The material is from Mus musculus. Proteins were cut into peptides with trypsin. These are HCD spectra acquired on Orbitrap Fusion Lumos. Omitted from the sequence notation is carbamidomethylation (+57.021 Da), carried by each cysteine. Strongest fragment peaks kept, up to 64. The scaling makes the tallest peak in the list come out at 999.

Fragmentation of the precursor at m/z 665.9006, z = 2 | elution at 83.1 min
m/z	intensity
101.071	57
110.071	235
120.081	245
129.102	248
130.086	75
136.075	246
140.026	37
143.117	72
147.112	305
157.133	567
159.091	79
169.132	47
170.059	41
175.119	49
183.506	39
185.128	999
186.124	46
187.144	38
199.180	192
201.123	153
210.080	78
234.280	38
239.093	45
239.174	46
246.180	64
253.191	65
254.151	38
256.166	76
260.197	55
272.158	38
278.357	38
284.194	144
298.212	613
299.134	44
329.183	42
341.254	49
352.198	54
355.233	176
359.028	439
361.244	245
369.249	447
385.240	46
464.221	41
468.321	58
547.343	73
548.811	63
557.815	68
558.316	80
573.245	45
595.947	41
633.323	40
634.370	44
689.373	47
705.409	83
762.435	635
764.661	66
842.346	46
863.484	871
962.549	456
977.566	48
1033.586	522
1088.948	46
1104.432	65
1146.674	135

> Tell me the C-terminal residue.
Lysine, i.e. K.

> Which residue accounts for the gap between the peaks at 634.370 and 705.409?
Gap: 71.039 | Match: alanine (A) | Residue mass: 71.037

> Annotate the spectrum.
147.112 = y1 +K, 260.197 = y2 +L, 361.244 = y3 +T, 547.343 = y5 +SV, 634.370 = y6 +S, 705.409 = y7 +A, 762.435 = y8 +G, 863.484 = y9 +T, 962.549 = y10 +V, 1033.586 = y11 +A, 1146.674 = y12 +I, 185.128 = b2 +AI, 298.212 = b3 +I, 369.249 = b4 +A, 468.321 = b5 +V, 129.102 = y1-H2O, 130.086 = y1-NH3, 157.133 = a2, 341.254 = a4, 201.123 = VT internal, 254.151 = AVT-H2O internal, 272.158 = AVT internal, 284.194 = IAV internal, 329.183 = AVTG internal

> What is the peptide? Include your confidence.
AIIAVTGASSVTLK
Assignment confidence: near certain
Also possible: none

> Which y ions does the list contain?
y1, y2, y3, y5, y6, y7, y8, y9, y10, y11 and y12.

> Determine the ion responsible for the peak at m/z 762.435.
What appears at m/z 762.435 is y8, namely the last 8 residues (GASSVTLK), charge 1+.